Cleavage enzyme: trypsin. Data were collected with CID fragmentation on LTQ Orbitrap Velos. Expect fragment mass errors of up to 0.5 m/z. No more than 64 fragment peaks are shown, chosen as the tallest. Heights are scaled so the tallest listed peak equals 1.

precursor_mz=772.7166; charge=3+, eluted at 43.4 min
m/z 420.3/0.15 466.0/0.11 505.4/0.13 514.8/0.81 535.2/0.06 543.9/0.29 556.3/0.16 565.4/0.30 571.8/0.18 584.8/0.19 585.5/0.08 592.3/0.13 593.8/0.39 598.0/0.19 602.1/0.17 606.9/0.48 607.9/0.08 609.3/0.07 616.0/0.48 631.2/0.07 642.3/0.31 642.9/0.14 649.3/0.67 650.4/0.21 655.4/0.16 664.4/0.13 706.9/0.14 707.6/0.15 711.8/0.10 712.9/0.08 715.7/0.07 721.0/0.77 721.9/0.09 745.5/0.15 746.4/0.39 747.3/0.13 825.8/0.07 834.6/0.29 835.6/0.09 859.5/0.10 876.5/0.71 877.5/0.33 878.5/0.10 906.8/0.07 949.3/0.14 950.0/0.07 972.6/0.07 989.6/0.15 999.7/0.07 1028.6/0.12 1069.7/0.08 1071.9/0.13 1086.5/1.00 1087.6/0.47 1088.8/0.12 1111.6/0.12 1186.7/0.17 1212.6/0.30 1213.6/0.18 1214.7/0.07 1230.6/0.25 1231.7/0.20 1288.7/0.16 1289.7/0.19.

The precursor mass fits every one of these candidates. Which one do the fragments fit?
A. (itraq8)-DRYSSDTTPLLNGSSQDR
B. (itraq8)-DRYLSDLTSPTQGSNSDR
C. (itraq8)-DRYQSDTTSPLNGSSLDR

Option A. Ion matches (b and y): 23 for A, 4 for B and 6 for C.

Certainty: near certain
Explained peaks: 420.3 is b(1) | 505.4 is y(4) | 514.8 is b(6)++ | 543.9 is y(10)++ | 565.4 is b(7)++ | 592.3 is y(5) | 616.0 is b(8)++ | 631.2 is y(6)-H2O | 649.3 is y(6) | 650.4 is y(6) iso1 | 655.4 is b(9)-H2O++ | 664.4 is b(9)++ | 721.0 is b(10)++ | 746.4 is y(14)++ | 834.6 is b(12)++ | 876.5 is y(8) | 877.5 is y(8) iso1 | 906.8 is b(14)++ | 949.3 is y(17)++ | 950.0 is b(15)++ | 972.6 is y(9)-NH3 | 989.6 is y(9) | 1028.6 is b(6) | 1071.9 is b(17)++ | 1086.5 is y(10) | 1087.6 is y(10) iso1 | 1111.6 is b(7)-H2O | 1212.6 is b(8)-H2O | 1230.6 is b(8) | 1231.7 is b(8) iso1 | 1288.7 is y(12)